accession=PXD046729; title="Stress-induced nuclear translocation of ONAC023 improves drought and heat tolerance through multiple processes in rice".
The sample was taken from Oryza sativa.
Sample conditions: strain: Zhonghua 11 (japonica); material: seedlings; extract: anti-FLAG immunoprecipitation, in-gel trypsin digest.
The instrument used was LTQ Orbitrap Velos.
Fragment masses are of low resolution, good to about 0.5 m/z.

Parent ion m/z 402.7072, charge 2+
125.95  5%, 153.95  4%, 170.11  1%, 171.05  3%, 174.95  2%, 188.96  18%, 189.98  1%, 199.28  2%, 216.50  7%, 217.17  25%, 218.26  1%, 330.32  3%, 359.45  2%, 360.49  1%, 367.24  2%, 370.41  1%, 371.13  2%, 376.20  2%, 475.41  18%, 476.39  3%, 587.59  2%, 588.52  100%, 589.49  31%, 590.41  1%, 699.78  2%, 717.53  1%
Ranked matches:
* SEAASK(+42.01)K(+42.01)	moderate, 80%
* (+42.01)-SEAASKK(+42.01)	very low, 10%
Too few site-determining ions to place the modification firmly.
Fragment matches (best match):
588.52  y5
217.17  b2 +SE
199.28  b2-18
188.96  y1 or a2
589.49  y5 isotope